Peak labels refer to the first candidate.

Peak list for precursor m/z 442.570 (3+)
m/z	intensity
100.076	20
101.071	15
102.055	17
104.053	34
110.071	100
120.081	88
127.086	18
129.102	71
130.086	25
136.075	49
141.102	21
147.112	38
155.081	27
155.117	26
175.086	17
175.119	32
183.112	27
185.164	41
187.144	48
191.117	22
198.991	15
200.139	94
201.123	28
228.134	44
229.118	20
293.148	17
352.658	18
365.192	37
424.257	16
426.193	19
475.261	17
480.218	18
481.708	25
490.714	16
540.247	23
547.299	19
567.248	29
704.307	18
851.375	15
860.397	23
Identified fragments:
  147.112 y1 +K
  860.397 y8
  129.102 y1-H2O
  130.086 y1-NH3
  185.164 a2
  110.071 immonium H
  120.081 immonium F
Sequences that fit:
1. VLGPVGGHNSNFK - tentative, 60%
2. SLAGVHWNNSIK - doubtful, 5%
3. another sequence or form - doubtful, 35%
The fragments do not clearly separate these candidates.

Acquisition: Material from Saccharomyces cerevisiae was analysed. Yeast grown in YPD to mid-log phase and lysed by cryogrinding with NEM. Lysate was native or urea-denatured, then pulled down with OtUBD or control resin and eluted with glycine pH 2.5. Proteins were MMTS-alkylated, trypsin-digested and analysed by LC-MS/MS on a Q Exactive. The sample: material: whole cell lysate, affinity pulldown eluate; medium: YPD; time: mid-exponential phase. The sample was digested using trypsin. The instrument used was Q Exactive.